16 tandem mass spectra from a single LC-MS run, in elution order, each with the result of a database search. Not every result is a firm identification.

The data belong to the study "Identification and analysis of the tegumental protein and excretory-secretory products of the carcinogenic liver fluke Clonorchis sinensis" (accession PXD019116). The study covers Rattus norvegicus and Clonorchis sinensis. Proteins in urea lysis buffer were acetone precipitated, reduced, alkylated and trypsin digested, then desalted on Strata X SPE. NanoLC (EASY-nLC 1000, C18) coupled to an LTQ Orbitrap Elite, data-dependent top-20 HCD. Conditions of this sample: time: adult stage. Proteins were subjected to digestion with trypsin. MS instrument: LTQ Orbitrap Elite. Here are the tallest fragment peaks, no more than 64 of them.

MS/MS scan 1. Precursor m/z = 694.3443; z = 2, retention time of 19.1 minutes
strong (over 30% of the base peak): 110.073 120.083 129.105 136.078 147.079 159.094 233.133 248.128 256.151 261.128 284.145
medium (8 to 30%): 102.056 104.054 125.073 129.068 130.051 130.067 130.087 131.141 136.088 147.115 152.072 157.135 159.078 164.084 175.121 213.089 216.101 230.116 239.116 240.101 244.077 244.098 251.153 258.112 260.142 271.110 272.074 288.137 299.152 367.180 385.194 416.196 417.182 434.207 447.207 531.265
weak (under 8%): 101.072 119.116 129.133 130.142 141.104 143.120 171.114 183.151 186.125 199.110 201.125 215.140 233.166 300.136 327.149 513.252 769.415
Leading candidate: not identified
Observed mass: 1386.674 Da

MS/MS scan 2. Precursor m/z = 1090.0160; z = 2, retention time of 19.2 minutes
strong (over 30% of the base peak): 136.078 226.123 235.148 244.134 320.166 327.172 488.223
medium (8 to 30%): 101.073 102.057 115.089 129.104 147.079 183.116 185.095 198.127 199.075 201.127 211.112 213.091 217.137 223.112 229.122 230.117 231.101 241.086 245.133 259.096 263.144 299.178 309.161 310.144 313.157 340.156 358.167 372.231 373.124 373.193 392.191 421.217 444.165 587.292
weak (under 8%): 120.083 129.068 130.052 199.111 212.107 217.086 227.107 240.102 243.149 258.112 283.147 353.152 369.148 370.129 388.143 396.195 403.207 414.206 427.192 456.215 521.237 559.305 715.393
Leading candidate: unknown
Observed mass: 2178.017 Da

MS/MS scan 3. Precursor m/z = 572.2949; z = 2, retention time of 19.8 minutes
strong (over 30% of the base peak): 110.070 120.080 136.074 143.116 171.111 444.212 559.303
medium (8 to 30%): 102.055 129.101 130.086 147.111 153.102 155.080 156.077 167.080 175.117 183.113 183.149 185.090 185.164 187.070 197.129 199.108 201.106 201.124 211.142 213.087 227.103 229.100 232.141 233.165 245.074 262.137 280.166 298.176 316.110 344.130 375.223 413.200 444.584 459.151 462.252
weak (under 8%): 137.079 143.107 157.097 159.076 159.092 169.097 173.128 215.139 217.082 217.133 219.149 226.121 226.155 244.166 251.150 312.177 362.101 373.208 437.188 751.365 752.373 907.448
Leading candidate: GLADEVPSLDK (85%); or another sequence or form (15%)
Molecular formula: C49H82N12O19; Monoisotopic mass: 1142.5819 Da; Observed mass: 1142.575 Da
Peaks accounted for:
143.116  a2
171.111  b2
559.303  y5
262.137  y2
413.200  int EVPS
129.101  y1-H2O
147.111  y1
462.252  y4
316.110  int ADE
130.086  y1-NH3
375.223  y3
153.102  b2-H2O
102.055  Imm-E

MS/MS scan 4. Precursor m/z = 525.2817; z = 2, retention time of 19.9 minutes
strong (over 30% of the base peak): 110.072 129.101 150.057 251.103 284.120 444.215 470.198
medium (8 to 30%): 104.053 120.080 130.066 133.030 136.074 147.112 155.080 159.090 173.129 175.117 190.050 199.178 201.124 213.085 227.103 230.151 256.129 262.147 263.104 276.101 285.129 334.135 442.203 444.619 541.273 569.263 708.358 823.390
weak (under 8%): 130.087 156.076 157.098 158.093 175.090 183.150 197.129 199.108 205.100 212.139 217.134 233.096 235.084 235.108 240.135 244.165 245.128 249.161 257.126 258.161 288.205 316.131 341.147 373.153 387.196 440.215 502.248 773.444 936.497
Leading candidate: IIDFAVESR (75%); or another sequence or form (25%)
Observed mass: 1048.549 Da
Peaks accounted for:
199.178  a2
175.117  y1
120.080  Imm-F
823.390  y7
708.358  y6
262.147  y2
158.093  y1-NH3

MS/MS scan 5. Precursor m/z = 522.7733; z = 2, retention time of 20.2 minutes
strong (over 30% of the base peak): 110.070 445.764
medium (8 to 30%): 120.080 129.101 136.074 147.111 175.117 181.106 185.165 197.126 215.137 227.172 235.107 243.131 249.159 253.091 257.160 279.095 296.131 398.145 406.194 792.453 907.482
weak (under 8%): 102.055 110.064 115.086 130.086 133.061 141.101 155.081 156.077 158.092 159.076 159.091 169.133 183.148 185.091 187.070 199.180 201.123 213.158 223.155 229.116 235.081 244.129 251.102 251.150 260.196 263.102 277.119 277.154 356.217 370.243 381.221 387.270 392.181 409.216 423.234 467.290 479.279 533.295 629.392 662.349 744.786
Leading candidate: HDYLELVR (85%); or another sequence or form (15%)
Molecular formula: C47H73N13O14; Monoisotopic mass: 1043.5400 Da; Observed mass: 1043.532 Da
Peaks accounted for:
110.070  Imm-H
175.117  y1
253.091  b2
136.074  Imm-Y
907.482  y7
792.453  y6
406.194  int YLE
398.145  b3-H2O
257.160  y2-NH3
387.270  y3
392.181  int DYL
629.392  y5
158.092  y1-NH3
102.055  Imm-E
356.217  int LEL
370.243  y3-NH3
235.081  b2-H2O

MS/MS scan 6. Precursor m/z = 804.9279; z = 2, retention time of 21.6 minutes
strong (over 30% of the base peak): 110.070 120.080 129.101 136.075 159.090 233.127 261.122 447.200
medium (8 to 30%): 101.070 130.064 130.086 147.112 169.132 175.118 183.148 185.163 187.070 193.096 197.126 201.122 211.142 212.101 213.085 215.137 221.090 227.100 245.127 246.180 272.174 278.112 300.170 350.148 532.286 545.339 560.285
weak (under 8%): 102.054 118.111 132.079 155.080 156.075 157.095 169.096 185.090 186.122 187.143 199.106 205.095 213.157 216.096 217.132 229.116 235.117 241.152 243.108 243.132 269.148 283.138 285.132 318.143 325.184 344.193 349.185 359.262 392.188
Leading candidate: SIMDLGFC(cam)NVILVK (55%); or another sequence or form (45%)
Observed mass: 1607.841 Da
Peaks accounted for:
129.101  y1-H2O
120.080  Imm-F
147.112  y1
246.180  y2
130.086  y1-NH3
201.122  b2
359.262  y3

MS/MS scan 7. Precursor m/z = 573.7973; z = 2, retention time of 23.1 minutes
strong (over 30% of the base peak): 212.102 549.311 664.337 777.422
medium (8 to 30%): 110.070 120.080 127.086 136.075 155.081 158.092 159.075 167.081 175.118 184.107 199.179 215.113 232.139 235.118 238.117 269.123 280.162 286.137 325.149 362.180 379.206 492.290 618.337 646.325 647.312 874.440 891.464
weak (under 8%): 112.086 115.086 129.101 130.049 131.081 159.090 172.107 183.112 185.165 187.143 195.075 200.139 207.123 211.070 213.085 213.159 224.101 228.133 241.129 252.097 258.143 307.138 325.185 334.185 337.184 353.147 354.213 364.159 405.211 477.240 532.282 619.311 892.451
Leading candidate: NPSAEFIGVGR (35%); or another sequence or form (65%)
Observed mass: 1145.580 Da
Peaks accounted for:
212.102  b2
777.422  y7
175.118  y1
120.080  Imm-F
184.107  a2
232.139  y2
215.113  y2-NH3
158.092  y1-NH3
112.086  Imm-R-NH3
353.147  b4-NH3
195.075  b2-NH3

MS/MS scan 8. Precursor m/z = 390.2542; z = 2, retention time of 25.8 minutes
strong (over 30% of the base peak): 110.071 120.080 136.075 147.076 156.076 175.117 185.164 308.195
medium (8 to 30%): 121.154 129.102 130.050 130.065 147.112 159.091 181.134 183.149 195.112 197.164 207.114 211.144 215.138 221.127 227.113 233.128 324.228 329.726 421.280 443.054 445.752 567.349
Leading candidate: no confident match
Observed mass: 778.494 Da

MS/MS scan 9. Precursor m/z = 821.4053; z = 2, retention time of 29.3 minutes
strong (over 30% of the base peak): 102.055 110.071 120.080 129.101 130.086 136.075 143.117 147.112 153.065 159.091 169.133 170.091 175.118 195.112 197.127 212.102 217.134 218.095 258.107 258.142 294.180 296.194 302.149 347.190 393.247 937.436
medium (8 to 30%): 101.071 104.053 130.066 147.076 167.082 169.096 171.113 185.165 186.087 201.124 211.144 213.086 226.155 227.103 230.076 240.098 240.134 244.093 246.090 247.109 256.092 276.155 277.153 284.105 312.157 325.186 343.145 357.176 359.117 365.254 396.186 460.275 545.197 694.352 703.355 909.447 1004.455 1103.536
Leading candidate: NMPPVVWDNELAEK (90%)
Molecular formula: C73H112N18O23S; Monoisotopic mass: 1640.7868 Da; Protein match: GLIPR1-like protein 1 (CSKR_114401, A0A2Z4EI62); Residues: 54-67; Observed mass: 1640.796 Da
Peaks accounted for:
218.095  a2
393.247  int PPVV
294.180  int PPV
129.101  y1-H2O
159.091  Imm-W
147.112  y1
258.142  y2-H2O
347.190  y3
296.194  int PVV
102.055  Imm-E
130.086  y1-NH3
276.155  y2
343.145  b3
1004.455  y8
460.275  y4
694.352  int PPVVWD
545.197  int WDNE
359.117  int DNE
246.090  b2
357.176  int NEL
703.355  y6
104.053  Imm-M
1103.536  y9

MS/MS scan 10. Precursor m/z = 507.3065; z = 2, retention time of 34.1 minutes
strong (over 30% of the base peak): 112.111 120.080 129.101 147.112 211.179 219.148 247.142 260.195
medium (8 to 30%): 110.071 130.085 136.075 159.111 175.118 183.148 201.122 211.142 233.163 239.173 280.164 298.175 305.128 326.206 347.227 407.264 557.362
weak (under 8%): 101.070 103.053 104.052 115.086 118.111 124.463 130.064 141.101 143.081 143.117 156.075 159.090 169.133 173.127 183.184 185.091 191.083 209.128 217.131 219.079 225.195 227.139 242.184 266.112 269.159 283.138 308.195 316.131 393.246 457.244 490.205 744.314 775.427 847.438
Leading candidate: no confident match
Observed mass: 1012.598 Da

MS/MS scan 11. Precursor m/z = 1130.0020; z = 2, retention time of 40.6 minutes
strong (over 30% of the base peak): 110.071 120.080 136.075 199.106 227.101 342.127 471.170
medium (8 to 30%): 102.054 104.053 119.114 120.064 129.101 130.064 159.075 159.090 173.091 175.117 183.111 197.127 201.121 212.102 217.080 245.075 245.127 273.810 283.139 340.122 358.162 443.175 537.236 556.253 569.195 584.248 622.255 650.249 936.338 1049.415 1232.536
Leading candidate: none found
Observed mass: 2257.989 Da

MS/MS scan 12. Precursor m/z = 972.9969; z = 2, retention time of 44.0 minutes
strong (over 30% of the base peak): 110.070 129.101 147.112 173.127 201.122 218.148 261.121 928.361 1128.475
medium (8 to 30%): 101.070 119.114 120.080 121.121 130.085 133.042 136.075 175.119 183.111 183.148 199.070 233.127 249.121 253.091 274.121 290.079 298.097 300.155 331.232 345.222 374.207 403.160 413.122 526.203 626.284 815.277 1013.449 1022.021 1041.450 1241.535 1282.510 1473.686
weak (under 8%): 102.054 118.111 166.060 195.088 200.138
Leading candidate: TVLC(cam)ELC(cam)HDLPYILAK (90%)
Molecular formula: C87H141N21O25S2; Monoisotopic mass: 1943.9849 Da; Observed mass: 1943.979 Da
Peaks accounted for:
173.127  a2
201.122  b2
110.070  Imm-H
147.112  y1
129.101  y1-H2O
261.121  int PY
1128.475  b9
218.148  y2
130.085  y1-NH3
413.122  int C(cam)HD
403.160  int LC(cam)E
526.203  int LC(cam)HD
136.075  Imm-Y
183.111  b2-H2O
133.042  Imm-C(cam)
274.121  int LC(cam)
233.127  int PY-CO
253.091  int HD
331.232  y3
298.097  int C(cam)H
290.079  int C(cam)E
374.207  int LPY
1013.449  b8
102.054  Imm-E
200.138  y2-H2O

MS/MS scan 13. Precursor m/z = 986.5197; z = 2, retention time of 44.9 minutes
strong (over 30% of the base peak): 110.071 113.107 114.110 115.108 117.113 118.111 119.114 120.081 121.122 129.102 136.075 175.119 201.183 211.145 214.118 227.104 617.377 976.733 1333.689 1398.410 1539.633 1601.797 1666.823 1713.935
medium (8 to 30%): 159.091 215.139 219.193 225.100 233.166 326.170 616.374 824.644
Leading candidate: no reliable match
Observed mass: 1971.025 Da

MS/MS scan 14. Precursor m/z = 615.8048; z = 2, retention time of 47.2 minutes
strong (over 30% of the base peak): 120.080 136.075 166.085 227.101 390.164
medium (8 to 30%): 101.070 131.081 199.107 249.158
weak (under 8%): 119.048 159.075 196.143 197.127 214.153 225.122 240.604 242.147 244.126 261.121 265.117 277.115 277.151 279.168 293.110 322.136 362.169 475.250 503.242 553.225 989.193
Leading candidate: no reliable match
Observed mass: 1229.595 Da

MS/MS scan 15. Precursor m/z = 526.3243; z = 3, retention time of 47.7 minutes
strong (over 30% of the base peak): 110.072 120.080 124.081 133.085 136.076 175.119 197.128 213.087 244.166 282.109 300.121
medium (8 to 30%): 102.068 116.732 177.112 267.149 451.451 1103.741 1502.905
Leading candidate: none found
Observed mass: 1575.951 Da

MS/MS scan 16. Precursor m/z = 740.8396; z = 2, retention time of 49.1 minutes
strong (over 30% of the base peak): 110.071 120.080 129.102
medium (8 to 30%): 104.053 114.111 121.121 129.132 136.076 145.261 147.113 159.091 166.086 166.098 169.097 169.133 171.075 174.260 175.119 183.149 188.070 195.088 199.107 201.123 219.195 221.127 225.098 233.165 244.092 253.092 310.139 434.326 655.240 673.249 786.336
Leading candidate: no peptide assigned
Observed mass: 1479.665 Da